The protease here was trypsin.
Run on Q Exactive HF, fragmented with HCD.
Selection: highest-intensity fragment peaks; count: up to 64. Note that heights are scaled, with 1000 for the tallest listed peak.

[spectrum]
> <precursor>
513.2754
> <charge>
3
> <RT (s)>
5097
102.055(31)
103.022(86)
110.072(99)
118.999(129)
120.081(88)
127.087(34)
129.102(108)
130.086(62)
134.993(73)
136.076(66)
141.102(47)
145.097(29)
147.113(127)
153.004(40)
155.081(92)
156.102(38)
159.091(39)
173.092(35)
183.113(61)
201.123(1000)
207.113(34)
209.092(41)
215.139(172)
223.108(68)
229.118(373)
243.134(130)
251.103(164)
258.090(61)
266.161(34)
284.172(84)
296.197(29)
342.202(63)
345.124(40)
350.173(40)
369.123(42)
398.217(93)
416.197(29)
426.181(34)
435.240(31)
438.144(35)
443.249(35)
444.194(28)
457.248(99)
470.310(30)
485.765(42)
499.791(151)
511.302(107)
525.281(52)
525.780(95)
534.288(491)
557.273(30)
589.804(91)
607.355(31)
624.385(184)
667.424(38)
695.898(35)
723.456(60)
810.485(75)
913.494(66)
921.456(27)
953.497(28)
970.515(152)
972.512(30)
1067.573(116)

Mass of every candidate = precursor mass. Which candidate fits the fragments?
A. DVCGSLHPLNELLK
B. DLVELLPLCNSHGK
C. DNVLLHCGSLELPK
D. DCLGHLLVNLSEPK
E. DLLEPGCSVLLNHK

E, namely DLLEPGCSVLLNHK. Matched b and y fragment ions: 1 for A, 2 for B, 1 for C, 1 for D and 15 for E.

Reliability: almost certain
Interpreted peaks:
102.055 imm(E)
110.072 imm(H)
127.087 int. PG-CO
129.102 y1-H2O
130.086 y1-NH3
147.113 y1
155.081 int. PG
201.123 a2
215.139 int. LE-CO
229.118 b2
243.134 int. LE
258.090 int. PGC
266.161 y2-H2O
284.172 y2
342.202 b3
345.124 int. PGCS
398.217 y3
444.194 int. PGCSV
457.248 y8(2+)
485.765 y9(2+)
511.302 y4
525.281 y10-H2O(2+)
525.780 y10-NH3(2+)
534.288 y10(2+)
557.273 int. PGCSVL
589.804 y11-H2O(2+)
607.355 y5-NH3
624.385 y5
723.456 y6
810.485 y7
913.494 y8
953.497 y9-NH3
970.515 y9
1067.573 y10